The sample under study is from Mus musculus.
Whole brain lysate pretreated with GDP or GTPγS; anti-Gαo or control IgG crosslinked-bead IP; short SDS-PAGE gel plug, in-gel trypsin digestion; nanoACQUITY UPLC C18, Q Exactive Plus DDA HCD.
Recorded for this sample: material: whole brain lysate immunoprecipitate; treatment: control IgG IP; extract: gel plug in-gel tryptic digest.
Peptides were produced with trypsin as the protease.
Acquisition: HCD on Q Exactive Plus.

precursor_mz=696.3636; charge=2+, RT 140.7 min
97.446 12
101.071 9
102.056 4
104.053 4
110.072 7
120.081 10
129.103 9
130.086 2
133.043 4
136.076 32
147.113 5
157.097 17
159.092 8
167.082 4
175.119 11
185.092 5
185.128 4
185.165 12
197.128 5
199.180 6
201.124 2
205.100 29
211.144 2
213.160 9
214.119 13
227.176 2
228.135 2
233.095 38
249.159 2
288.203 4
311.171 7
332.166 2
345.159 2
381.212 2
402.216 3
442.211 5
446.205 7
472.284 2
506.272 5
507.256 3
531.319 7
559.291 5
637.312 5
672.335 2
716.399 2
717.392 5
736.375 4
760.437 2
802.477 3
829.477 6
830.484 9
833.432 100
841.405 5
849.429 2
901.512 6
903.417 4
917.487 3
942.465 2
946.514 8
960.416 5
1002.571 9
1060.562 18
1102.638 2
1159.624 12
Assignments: 104.053 immonium M; 120.081 immonium F; 157.097 int SP-CO; 167.082 int SP-H2O; 175.119 y1; 185.092 int SP; 197.128 int PV; 205.100 a2; 211.144 int LP; 214.119 int VN; 228.135 int NL; 233.095 b2; 332.166 b3; 345.159 int MVN; 402.216 y3-NH3; 446.205 b4; 506.272 y4; 559.291 b5; 637.312 y5; 736.375 y6; 833.432 y7; 946.514 y8; 1060.562 y9; 1159.624 y10
Proposed peptide: TMVNLPVMSPFR, firm, 99%
Modified residues: none; Calculated monoisotopic mass: 1390.7101 Da; Precursor error: +1.8 ppm; Explained intensity: 58%; Cleavages seen: 8 of 11; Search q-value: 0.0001; From protein: Inositol-trisphosphate 3-kinase A (Itpka, Q8R071); Measured neutral mass: 1390.713 Da; Order taken from the database: T1-M2, S9-F11